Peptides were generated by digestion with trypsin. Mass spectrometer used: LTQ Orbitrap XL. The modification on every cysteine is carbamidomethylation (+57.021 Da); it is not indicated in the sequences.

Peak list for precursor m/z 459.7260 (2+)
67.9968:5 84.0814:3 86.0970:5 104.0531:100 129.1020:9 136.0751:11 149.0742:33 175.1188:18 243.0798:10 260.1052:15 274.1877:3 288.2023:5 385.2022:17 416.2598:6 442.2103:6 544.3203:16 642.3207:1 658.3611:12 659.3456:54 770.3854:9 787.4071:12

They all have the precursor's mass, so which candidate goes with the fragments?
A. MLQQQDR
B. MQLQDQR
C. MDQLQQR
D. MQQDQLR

D fits best.

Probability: 0.98
Fragment ions:
m/z 104.0531: immonium M
m/z 659.3456: y5
m/z 175.1188: y1
m/z 385.2022: y6-18(2+)
m/z 260.1052: b2
m/z 787.4071: y6
m/z 243.0798: b2-17
m/z 770.3854: y6-17
m/z 416.2598: y3
m/z 86.0970: immonium L/I
m/z 288.2023: y2
m/z 642.3207: y5-17